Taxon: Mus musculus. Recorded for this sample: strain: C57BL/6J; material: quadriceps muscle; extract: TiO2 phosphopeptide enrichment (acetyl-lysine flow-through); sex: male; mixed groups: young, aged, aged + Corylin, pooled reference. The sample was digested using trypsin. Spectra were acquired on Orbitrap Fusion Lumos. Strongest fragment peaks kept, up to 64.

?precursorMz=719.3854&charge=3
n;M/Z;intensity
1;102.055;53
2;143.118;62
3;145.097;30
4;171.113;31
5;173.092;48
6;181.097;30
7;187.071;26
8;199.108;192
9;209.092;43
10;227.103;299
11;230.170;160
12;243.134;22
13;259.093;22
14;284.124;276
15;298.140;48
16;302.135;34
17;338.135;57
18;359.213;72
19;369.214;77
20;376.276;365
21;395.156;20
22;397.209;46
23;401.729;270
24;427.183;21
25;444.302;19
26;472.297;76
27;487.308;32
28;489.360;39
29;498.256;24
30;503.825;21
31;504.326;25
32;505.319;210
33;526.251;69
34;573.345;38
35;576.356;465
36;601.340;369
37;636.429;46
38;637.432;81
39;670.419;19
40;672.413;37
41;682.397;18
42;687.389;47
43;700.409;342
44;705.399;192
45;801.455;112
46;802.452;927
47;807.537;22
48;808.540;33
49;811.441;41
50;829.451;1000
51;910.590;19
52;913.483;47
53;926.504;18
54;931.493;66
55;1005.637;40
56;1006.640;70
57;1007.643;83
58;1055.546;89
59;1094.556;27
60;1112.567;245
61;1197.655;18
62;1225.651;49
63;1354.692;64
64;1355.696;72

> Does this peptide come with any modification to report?
Yes, this peptide has a TMT 6/10/11-plex tag on the N-terminus, deamidation on Q1 and a TMT 6/10/11-plex tag on K15.

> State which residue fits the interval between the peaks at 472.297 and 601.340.
Measured gap 129.043 versus residue mass 129.043: a match to glutamate (E).

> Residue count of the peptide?
Residues: 15.

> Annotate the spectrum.
376.28,y1 +K[TMT6plex]
505.32,y2 +E
576.36,y3 +A
705.40,y4 +E
802.45,y5 +P
401.73,y5++
931.49,y6 +E
359.21,b1 +[TMT6plex]-Q[Deamidated]
472.30,b2 +L
601.34,b3 +E
700.41,b4 +V
829.45,b5 +E
926.50,b6 +P
1055.55,b7 +E
1112.57,b8 +G
1225.65,b9 +L
1354.69,b10 +E
487.31,y2-H2O
687.39,y4-H2O
913.48,y6-H2O
682.40,b4-H2O
811.44,b5-H2O
1094.56,b8-H2O
444.30,a2
573.35,a3
672.41,a4
801.46,a5
1197.66,a9
143.12,int GL-CO
171.11,int GL
187.07,int EG
199.11,int EP-CO
209.09,int EP-H2O
227.10,int EP
243.13,int LE
284.12,int PEG
298.14,int PEA
397.21,int PEGL
427.18,int EPEA
526.25,int PEGLE
102.06,imm E
230.17,tag ion
1355.70,b10 iso1

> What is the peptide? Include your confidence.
{"[TMT6plex]-Q[Deamidated]LEVEPEGLEPEAEK[TMT6plex]": 0.99}

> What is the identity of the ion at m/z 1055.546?
The ion observed at m/z 1055.546 is b7. It represents the first 7 residues (QLEVEPE), charge 1+.

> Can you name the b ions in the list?
b1, b2, b3, b4, b5, b6, b7, b8, b9 and b10.